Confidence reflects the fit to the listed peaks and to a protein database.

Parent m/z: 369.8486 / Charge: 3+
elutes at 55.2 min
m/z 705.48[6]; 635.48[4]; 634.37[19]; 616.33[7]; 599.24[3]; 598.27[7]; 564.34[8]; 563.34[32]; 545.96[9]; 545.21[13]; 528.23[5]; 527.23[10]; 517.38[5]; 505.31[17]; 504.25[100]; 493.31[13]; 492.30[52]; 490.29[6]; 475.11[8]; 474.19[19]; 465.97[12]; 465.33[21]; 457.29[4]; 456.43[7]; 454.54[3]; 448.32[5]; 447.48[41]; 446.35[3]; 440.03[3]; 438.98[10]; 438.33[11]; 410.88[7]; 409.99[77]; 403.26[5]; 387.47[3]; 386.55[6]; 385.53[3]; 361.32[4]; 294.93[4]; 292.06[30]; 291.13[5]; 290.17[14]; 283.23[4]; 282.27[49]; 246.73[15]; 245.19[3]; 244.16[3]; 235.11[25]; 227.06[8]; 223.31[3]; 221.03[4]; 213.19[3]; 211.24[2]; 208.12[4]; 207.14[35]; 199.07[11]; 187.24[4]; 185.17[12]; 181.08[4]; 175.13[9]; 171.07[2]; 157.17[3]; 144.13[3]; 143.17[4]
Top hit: C[Carbamidomethyl]ELAAAMK[Carboxymethyl]R [75%]
Precursor neutral mass: 1106.524 Da
Peak identities: 157.17: y1-H2O | 175.13: y1 | 246.73: y3++ | 282.27: y4++ | 290.17: b2 | 361.32: y2 | 403.26: b3 | 409.99: y7++ | 465.33: y8-H2O++ | 474.19: b4 | 475.11: b4 13C | 492.30: y3 | 493.31: y3 13C | 527.23: b5-H2O | 545.21: b5 | 563.34: y4 | 564.34: y4 13C | 598.27: b6-H2O | 599.24: b6-H2O 13C | 616.33: b6 | 634.37: y5 | 635.48: y5 13C | 705.48: y6

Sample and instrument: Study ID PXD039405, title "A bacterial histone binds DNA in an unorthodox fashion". Experimental condition: organism: Bdellovibrio bacteriovorus; material: cells; extract: sucrose gradient top fraction (soluble cytosolic proteins); method: LTQ Orbitrap Velos, CID, 120 min stepped gradient. The protease used was trypsin. Peptides were fragmented with CID. MS2 resolution: low (0.5 m/z tolerance).